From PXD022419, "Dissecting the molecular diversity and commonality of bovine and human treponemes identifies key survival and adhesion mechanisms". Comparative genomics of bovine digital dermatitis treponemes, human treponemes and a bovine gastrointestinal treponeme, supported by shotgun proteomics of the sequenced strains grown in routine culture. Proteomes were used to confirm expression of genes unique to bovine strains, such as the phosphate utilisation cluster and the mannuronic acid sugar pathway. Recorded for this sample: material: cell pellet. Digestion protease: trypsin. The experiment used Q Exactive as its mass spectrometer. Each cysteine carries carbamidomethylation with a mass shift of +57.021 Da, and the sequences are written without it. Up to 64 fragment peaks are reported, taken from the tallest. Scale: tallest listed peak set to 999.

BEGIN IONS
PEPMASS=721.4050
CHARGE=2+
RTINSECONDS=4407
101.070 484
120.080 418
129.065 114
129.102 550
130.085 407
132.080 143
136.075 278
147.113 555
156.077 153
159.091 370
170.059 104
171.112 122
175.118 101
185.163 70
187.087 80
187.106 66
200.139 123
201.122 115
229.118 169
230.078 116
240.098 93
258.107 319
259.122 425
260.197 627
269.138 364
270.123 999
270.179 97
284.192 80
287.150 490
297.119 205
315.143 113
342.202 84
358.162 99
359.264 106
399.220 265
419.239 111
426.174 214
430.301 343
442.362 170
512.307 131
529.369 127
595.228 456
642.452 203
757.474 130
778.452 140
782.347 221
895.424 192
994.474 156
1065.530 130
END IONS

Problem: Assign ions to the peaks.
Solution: 101.070 a1+; 129.102 y1-H2O+; 130.085 y1-NH3+; 147.113 y1+; 159.091 immonium W; 171.112 internal VA; 201.122 internal LD-CO; 229.118 internal LD; 240.098 internal QE-H2O; 258.107 internal QE; 260.197 y2+; 270.179 internal VAV; 287.150 a2+; 315.143 b2+; 342.202 internal LDI; 358.162 internal ELD; 359.264 y3+; 399.220 internal DIVA; 426.174 b3-NH3+; 430.301 y4+; 529.369 y5+; 642.452 y6+; 757.474 y7+; 782.347 b6-H2O+; 895.424 b7-H2O+; 1065.530 b9-H2O+

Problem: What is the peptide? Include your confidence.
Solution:
* QWQELDIVAVLK 99%

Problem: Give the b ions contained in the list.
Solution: b2.

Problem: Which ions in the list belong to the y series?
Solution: y1, y2, y3, y4, y5, y6 and y7.

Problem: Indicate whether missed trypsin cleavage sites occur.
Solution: Zero missed sites.